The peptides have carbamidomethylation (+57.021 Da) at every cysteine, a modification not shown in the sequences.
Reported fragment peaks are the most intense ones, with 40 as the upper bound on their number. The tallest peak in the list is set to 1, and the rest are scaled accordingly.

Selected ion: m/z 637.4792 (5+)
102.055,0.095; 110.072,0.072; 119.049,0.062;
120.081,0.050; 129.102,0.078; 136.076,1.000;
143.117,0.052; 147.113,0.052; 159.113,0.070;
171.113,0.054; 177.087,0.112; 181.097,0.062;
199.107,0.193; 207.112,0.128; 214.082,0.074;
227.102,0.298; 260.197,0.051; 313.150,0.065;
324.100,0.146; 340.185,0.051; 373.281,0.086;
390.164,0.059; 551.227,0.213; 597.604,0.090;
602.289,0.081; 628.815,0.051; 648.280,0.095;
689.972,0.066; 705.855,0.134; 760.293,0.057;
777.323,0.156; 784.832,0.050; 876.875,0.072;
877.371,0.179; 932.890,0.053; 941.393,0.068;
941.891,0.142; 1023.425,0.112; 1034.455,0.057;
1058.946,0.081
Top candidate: YCLNPEYPELSEPTHNHHPHNYYNSA, 0.60
Explained peaks: {"y2": 177.087, "b2": 324.100, "b4": 551.227, "b5": 648.280, "b6": 777.323, "b6-NH3": 760.293, "PEL internal": 340.185, "PEY internal": 390.164, "E immonium": 102.055, "H immonium": 110.072, "Y immonium": 136.076}

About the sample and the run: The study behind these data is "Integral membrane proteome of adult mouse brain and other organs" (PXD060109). Origin (species): Mus musculus. The sample: genotype: wild type; material: bladder; extract: integral membrane fraction (carbonate-extracted); time: adult. Proteins were cut into peptides with trypsin.